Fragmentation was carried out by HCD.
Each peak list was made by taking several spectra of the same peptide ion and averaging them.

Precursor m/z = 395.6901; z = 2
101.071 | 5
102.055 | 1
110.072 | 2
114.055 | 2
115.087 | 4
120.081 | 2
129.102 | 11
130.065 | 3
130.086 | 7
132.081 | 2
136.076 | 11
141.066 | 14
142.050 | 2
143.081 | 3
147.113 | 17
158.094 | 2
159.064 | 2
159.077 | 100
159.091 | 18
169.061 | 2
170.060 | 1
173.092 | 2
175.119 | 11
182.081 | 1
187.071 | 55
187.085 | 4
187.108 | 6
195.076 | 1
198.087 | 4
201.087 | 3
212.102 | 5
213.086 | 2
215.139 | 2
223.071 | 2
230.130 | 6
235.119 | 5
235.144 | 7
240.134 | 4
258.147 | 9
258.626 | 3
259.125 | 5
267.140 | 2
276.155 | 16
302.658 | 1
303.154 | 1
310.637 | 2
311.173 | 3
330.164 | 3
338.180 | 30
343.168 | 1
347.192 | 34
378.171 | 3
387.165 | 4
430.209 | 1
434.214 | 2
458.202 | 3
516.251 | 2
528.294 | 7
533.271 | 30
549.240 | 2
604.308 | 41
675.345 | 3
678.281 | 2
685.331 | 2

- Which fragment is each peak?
  * 147.113 = y1 +K
* 276.155 = y2 +E
* 347.192 = y3 +A
* 533.271 = y4 +W
* 267.140 = y4²⁺
* 604.308 = y5 +A
* 302.658 = y5²⁺
* 675.345 = y6 +A
* 338.180 = y6²⁺
* 187.071 = b2 +DA
* 129.102 = y1-H2O
* 130.086 = y1-NH3
* 258.147 = y2-H2O
* 259.125 = y2-NH3
* 330.164 = y3-NH3
* 258.626 = y4-NH3²⁺
* 169.061 = b2-H2O
* 159.077 = a2
* 115.087 = internal AA-CO
* 143.081 = internal AA
* 173.092 = internal AE-CO
* 201.087 = internal AE
* 387.165 = internal WAE
* 458.202 = internal AWAE
* 102.055 = immonium E
* 159.091 = immonium W

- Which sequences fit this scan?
  DAAWAEK
Probability correct: 99%
Competing matches: -

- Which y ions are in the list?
  y1, y2, y3, y4, y5 and y6.